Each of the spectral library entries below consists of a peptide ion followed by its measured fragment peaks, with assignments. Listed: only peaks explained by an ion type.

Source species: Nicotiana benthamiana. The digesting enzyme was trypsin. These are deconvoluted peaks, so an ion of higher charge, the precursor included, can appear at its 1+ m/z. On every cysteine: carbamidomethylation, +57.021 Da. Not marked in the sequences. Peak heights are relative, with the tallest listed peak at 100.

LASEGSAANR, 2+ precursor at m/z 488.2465
102.055   3% immonium E, 131.081   2% internal-AS-CO, 157.133   39% a_2, 158.092   1% y_1-NH3, 159.077   3% internal-AS, 175.119   15% y_1,
185.128   31% b_2, 189.087   10% internal-SE-CO, 199.071   3% internal-SE-H2O, 217.082   11% internal-SE, 254.149   3% b_3-H2O, 272.160   5% b_3,
289.163   2% y_2, 360.199   5% y_3, 383.192   1% b_4-H2O, 431.237   8% y_4, 518.268   10% y_5, 575.289   59% y_6,
686.323   3% y_7-H2O, 704.331   19% y_7, 773.351   10% y_8-H2O, 791.363   100% y_8, 844.391   7% y_9-H2O, 862.400   30% y_9
Estimated confidence: secure

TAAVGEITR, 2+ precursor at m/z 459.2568
102.055   6% immonium E, 145.097   62% a_2, 158.092   43% y_1-NH3, 173.092   67% b_2, 175.119   26% y_1, 228.135   4% internal-AVG,
244.129   51% b_3, 389.249   5% y_3, 518.293   6% y_4, 575.314   100% y_5, 674.383   55% y_6, 745.419   92% y_7,
816.457   9% y_8
Estimated confidence: secure

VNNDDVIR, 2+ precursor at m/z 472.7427
175.119   71% y_1, 186.123   13% a_2, 197.092   18% b_2-NH3, 214.118   31% b_2, 288.203   23% y_2, 387.271   19% y_3,
502.297   29% y_4, 617.321   32% y_5, 731.367   100% y_6, 828.383   33% y_7-NH3, 845.411   85% y_7
Estimated confidence: secure